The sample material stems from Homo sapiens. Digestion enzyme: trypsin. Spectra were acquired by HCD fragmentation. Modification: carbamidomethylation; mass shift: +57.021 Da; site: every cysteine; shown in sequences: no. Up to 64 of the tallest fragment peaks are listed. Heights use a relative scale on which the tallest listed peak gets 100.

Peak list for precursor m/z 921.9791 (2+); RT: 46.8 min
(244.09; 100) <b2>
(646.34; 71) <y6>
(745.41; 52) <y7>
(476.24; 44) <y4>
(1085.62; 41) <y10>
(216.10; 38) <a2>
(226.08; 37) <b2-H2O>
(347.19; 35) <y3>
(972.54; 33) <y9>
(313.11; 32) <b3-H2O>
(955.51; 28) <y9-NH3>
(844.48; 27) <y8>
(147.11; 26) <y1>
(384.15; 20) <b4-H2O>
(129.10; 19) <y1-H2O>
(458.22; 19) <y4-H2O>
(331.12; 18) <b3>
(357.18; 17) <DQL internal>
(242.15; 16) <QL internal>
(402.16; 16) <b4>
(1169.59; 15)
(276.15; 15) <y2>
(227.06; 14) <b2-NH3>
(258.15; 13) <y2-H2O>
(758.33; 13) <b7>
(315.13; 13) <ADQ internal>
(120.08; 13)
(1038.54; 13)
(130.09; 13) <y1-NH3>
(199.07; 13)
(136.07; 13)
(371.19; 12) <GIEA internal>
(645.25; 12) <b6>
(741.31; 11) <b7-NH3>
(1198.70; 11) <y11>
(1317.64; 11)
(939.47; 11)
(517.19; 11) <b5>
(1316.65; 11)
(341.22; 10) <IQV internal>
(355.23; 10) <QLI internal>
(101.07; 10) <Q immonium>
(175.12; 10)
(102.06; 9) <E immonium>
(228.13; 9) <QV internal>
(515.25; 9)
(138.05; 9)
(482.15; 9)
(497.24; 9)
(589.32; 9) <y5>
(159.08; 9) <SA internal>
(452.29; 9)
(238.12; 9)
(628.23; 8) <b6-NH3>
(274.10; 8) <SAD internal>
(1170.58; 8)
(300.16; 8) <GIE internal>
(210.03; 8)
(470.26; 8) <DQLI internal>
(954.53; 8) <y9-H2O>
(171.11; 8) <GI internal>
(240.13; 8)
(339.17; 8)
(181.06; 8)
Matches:
1. NESADQLIQVVGIEAEK | 99%
Modifications: none; Theoretical neutral mass: 1841.9371 Da; Mass error: +3.6 ppm; Share of listed intensity explained: 82%; Species: Homo sapiens; Order not fixed by the main ion series: N1-E2